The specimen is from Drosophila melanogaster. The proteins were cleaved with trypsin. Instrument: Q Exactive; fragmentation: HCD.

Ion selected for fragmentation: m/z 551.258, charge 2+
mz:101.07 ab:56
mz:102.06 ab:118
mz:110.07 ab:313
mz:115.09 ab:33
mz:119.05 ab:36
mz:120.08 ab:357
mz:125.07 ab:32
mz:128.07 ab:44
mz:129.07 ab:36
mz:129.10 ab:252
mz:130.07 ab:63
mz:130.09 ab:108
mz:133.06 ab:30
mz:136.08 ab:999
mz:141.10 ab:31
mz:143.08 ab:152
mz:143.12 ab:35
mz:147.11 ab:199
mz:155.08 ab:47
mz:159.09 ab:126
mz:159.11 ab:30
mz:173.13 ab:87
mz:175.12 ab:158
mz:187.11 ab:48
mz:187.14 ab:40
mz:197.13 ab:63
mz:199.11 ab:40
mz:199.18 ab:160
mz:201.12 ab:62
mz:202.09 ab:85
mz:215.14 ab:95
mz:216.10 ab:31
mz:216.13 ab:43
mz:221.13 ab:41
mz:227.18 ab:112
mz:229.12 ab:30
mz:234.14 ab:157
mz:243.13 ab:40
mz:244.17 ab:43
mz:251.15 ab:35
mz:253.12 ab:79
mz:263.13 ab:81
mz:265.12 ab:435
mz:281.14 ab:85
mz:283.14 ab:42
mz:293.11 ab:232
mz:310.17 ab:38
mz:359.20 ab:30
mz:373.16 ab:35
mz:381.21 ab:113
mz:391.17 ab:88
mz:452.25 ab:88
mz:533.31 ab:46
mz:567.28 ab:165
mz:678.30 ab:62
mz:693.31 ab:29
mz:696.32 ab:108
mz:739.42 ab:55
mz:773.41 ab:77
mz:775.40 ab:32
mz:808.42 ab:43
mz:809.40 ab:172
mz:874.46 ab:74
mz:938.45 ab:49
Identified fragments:
147.11 → y_1
234.14 → y_2
381.21 → y_3
452.25 → y_4
567.28 → y_5
696.32 → y_6
809.40 → y_7
938.45 → y_8
293.11 → b_2
129.10 → y_1-H2O
130.09 → y_1-NH3
216.13 → y_2-H2O
265.12 → a_2
215.14 → int(EI-CO)
243.13 → int(EI)
102.06 → immonium E
120.08 → immonium F
136.08 → immonium Y
Leading candidate: YEIEN(+0.98)AFSK
Assignment confidence: confident, 99%
Mods: deamidation on N5; Calculated monoisotopic mass: 1100.5026 Da; Matched intensity: 55%; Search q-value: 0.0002; Precursor neutral mass: 1100.501 Da; Order not fixed by the main ion series: none